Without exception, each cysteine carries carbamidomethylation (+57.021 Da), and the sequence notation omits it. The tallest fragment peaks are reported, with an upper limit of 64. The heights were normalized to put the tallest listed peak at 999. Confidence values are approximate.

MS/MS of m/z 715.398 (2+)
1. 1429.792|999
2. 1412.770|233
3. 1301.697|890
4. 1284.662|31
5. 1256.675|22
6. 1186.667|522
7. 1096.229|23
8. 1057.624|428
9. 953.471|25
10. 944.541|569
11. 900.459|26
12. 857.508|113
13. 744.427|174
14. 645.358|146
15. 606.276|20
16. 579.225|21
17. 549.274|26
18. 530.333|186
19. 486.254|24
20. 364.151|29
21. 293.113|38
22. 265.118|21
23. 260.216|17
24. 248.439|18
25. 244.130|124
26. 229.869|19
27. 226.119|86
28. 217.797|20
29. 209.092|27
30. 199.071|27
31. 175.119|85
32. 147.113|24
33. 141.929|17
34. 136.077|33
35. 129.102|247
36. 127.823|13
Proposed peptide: KN(deam)EISLVDLIER (prob. 0.99)
Monoisotopic mass: 1428.7824 Da; Intensity explained: 83%; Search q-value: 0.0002; Measured neutral mass: 1428.781 Da; Residues whose order the peaks leave open: L9-E11
Peak labels: 1429.792: precursor, 1301.697: y11, 944.541: y8, 1186.667: y10, 1057.624: y9, 530.333: y4, 744.427: y6, 645.358: y5, 244.130: b2, 857.508: y7, 226.119: b2-H2O, 175.119: y1, 1284.662: y11-NH3, 900.459: b8, 486.254: b4

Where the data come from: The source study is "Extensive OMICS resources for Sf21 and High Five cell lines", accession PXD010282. The study covers Spodoptera frugiperda and Trichoplusia ni. The proteins had been digested by trypsin. These are deconvoluted peaks, so an ion of higher charge, the precursor included, can appear at its 1+ m/z.